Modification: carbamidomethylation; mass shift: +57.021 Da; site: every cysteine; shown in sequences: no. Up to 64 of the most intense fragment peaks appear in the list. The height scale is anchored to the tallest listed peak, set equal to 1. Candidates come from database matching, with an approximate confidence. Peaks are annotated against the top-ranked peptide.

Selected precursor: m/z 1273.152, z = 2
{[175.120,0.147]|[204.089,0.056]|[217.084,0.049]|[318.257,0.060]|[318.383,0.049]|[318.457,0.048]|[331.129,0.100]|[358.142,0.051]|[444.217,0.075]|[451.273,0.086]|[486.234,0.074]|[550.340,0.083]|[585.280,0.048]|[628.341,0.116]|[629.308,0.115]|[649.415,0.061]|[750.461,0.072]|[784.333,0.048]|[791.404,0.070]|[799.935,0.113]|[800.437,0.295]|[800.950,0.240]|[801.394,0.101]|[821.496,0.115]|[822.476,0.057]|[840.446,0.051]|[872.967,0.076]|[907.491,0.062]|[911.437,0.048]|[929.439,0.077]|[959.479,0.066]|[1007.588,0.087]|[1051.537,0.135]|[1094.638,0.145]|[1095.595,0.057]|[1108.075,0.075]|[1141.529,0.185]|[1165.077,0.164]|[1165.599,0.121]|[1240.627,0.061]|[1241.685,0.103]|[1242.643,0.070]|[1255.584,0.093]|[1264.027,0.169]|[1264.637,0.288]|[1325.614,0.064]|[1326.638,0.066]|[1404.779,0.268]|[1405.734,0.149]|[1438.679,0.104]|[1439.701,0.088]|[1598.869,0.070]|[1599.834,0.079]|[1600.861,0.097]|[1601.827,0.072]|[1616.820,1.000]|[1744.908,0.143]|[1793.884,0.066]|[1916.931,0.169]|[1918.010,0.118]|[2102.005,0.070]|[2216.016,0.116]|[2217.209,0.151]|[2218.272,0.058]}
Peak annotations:
175.120	y1
451.273	y3
550.340	y4
649.415	y5
750.461	y6
821.496	y7
1007.588	y9
1094.638	y10
1241.685	y11
1404.779	y12
1616.820	y14
1744.908	y15
872.967	y15 2+
1051.537	y19 2+
1108.075	y20 2+
1165.077	y21 2+
217.084	b2
331.129	b3
444.217	b4
929.439	b9
1141.529	b11
1599.834	y14-NH3
799.935	y14-H2O 2+
784.333	b8-NH3
911.437	b9-H2O
1264.637	prec-NH3 2+
358.142	internal GQGD
Putative IDs:
- SENLGQGDKPDYFSSVATVVYLR | near certain, 99%
PTMs: none; Calculated mass: 2544.2496 Da; Matched intensity: 52%; Cleavages seen: 15 of 22; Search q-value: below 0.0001; Protein match: Replication protein A 70 kDa DNA-binding subunit (RPA1, P27694); Residues: 450-472; Protein's organism: Homo sapiens; Measured neutral mass: 2544.289 Da; Stretches of unproven order: S1-E2, G5-D8, P10-D11, S15-V16, Y21-L22

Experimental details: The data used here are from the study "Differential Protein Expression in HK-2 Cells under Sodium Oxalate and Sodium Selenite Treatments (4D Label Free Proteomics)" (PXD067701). The sample originates from Homo sapiens. The sample: strain: HK-2; material: cells; treatment: sodium oxalate. Digest: trypsin. These are HCD spectra acquired on Q Exactive.